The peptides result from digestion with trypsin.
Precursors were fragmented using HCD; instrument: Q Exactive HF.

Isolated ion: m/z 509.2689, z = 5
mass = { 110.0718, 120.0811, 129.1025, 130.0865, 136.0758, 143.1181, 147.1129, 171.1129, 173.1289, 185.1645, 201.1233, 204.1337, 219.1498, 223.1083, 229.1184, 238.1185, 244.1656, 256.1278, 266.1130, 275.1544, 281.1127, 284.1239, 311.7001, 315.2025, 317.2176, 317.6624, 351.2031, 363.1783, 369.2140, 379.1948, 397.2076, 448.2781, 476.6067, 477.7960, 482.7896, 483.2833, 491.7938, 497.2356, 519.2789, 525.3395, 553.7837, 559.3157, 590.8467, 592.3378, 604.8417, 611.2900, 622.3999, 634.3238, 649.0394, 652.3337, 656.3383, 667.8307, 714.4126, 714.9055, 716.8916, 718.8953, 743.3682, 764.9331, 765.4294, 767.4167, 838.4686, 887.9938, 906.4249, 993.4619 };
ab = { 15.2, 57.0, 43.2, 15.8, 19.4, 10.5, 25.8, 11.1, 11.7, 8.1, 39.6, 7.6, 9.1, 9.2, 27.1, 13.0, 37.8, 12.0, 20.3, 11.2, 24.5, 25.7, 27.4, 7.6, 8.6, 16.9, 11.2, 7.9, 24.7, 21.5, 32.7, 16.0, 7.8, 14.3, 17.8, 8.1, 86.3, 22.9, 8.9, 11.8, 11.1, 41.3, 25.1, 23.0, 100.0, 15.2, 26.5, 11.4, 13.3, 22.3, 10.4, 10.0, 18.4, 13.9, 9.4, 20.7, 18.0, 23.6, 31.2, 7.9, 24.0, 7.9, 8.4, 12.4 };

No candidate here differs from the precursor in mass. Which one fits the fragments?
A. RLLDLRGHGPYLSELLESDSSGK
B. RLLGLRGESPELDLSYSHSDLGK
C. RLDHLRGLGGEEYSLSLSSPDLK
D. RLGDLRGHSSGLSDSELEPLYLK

Choice B (RLLGLRGESPELDLSYSHSDLGK). Matches among the b and y ions: 2 for A, 16 for B, 2 for C and 1 for D.

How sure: 90%
Assignments: [(147.1129, "y(1)+"), (204.1337, "y(2)+"), (317.2176, "y(3)+"), (519.2789, "y(5)+"), (656.3383, "y(6)+"), (743.3682, "y(7)+"), (906.4249, "y(8)+"), (993.4619, "y(9)+"), (497.2356, "y(9)++"), (553.7837, "y(10)++"), (611.2900, "y(11)++"), (667.8307, "y(12)++"), (448.2781, "b(8)++"), (491.7938, "b(9)++"), (604.8417, "b(11)++"), (718.8953, "b(13)++"), (129.1025, "y(1)-H2O+"), (130.0865, "y(1)-NH3+"), (363.1783, "y(7)-H2O++"), (482.7896, "b(9)-H2O++"), (483.2833, "b(9)-NH3++"), (110.0718, "immonium H"), (136.0758, "immonium Y")]